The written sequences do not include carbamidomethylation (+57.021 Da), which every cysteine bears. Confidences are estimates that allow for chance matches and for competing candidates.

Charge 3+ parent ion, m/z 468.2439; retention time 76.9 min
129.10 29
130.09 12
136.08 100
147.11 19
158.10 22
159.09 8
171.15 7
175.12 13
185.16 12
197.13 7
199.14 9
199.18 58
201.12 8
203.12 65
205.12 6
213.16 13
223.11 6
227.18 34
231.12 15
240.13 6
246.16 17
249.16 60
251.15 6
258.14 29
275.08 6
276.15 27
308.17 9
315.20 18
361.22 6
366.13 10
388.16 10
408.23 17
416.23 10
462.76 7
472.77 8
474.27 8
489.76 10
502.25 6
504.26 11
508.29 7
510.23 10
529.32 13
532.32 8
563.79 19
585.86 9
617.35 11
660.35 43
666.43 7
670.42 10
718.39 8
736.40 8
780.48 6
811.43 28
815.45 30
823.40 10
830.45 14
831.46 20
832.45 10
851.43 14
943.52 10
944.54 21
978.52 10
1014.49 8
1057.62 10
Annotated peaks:
  129.10 y(1)-H2O
  130.09 y(1)-NH3
  136.08 immonium Y
  147.11 y(1)
  249.16 a(2)
  258.14 y(2)-H2O
  276.15 y(2)
  308.17 internal-IGH
  366.13 internal-YSD
  462.76 y(8)^2
  504.26 y(4)
  563.79 y(10)^2
  617.35 y(5)
  736.40 y(6)-H2O
  811.43 y(7)
Peptide: LYSDIGHLLDEK, 0.99
Modified residues: none
Calculated monoisotopic mass: 1401.7140 Da
Mass error: -2.9 ppm
Intensity explained: 36%
Bond coverage: 7 of 11
Protein match: Sestrin-3 (SESN3, P58005)
Protein positions: 367-378
Order not fixed by the main ion series: L1-Y2, S3-D4, G6-H7, L9-D10

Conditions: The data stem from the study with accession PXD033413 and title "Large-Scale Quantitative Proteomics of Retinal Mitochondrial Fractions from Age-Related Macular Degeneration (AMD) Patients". organism=Homo sapiens. The sample: material: retinal pigment epithelium, organelle-enriched fraction; clinical group: early AMD (Minnesota Grading System stage 2). Digest: trypsin. What were the spectra measured on? Orbitrap Fusion Lumos.